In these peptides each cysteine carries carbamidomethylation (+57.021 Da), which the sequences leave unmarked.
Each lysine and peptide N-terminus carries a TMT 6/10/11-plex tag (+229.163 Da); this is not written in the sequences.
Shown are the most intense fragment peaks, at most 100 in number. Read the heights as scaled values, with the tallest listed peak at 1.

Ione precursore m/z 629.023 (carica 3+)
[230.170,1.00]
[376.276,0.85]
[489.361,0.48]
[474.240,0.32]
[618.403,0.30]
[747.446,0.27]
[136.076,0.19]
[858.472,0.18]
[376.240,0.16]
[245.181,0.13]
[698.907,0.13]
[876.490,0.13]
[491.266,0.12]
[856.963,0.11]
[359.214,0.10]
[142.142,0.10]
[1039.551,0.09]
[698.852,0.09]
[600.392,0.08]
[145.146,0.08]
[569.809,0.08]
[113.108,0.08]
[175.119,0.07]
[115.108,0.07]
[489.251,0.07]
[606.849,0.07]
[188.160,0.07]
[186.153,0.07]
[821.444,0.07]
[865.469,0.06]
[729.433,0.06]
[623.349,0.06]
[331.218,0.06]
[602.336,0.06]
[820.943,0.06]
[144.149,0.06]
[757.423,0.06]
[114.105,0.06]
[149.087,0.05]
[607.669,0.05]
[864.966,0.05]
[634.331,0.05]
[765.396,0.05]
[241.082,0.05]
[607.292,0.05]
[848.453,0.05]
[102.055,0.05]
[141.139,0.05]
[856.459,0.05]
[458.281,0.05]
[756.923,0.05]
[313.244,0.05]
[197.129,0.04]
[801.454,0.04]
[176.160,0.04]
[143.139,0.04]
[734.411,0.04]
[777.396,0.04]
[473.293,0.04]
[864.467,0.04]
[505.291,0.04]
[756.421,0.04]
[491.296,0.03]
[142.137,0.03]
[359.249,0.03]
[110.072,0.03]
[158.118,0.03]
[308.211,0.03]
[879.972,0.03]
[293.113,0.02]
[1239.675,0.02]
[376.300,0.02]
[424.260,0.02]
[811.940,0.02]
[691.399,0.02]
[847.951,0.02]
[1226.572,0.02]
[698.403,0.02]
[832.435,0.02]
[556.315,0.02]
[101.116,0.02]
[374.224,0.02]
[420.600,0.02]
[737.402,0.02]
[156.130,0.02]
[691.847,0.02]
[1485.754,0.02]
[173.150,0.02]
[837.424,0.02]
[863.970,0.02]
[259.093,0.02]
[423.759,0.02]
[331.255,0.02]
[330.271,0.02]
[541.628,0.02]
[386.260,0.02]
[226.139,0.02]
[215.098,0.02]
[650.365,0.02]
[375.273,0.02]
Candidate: KAAELEEELK + a calcium ion in place of two protons (+37.947 Da) (site open)
Match confidence: 0.90
Protein match: Protein phosphatase 1 regulatory subunit 12C (Ppp1r12c, Q3UMT1)
Position in protein: 745-754
Organism: Mus musculus
Ion assignments: 102.055 imm E, 230.170 cleaved tag, 245.181 y2²⁺, 359.249 y1-NH3, 374.224 y4²⁺, 376.276 y1, 489.361 y2, 505.291 b5²⁺, 569.809 b6²⁺, 600.392 y3-H2O, 618.403 y3, 623.349 parent-NH3³⁺, 634.331 b7²⁺, 698.852 b8²⁺, 729.433 y4-H2O, 747.446 y4, 858.472 y5-H2O, 876.490 y5

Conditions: Sample: Mus musculus. The sample: strain: C57BL/6 background; material: tibialis anterior muscle; health: mixed: healthy and Duchenne muscular dystrophy models; time: 80 weeks of age; multiplexed genotypes: wild type, mdx, mdx52 (3 mice each); fraction: IEF fraction 35. The sample was digested using trypsin. Instrument used: Q Exactive. Fragmentation used: HCD.